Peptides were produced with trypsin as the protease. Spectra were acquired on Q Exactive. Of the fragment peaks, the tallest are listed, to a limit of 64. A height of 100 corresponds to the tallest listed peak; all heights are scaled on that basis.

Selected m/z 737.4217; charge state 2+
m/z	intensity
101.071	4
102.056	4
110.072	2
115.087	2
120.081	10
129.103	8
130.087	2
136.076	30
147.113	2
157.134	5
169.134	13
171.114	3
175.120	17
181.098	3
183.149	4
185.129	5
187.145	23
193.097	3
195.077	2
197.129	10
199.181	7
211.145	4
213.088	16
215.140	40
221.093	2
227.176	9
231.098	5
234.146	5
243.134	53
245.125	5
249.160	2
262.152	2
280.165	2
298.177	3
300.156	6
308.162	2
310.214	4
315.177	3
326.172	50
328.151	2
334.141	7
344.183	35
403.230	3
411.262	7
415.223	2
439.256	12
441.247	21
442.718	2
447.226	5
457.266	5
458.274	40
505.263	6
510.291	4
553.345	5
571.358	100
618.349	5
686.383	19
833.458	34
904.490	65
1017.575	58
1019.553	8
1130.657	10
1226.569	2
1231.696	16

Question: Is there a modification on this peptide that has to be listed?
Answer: None.

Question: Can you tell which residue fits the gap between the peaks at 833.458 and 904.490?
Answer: gap=71.032; residue=alanine (A); residue mass=71.037

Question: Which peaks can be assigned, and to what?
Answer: imm. E (102.056); imm. F (120.081); internal-LA-CO (157.134); internal-PV-CO (169.134); y1 (175.120); internal-IP-CO (183.149); internal-LA (185.129); internal-PV (197.129); internal-IL-CO (199.181); internal-IP (211.145); internal-ET-H2O (213.088); a2 (215.140); internal-IL (227.176); internal-ET (231.098); b2 (243.134); y2-NH3 (245.125); y2 (262.152); internal-IPV (310.214); b3-H2O (326.172); internal-AFD (334.141); b3 (344.183); b4-H2O (439.256); y4-NH3 (441.247); internal-LAFD (447.226); b4 (457.266); y4 (458.274); y5-H2O (553.345); y5 (571.358); y6 (686.383); y7 (833.458); y8 (904.490); y9 (1017.575); y10 (1130.657); y11 (1231.696)

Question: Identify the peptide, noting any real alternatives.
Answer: IETILAFDIPVSR
Match confidence: 99%

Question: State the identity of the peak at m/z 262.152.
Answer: Peak at m/z 262.152, assigned y2: the last 2 residues (SR), charge 1+.

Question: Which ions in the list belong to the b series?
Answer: b2, b3 and b4.

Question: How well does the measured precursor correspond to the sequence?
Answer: The expected m/z is 737.4192, making the error +3.4 ppm.

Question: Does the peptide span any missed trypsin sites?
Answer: It has none.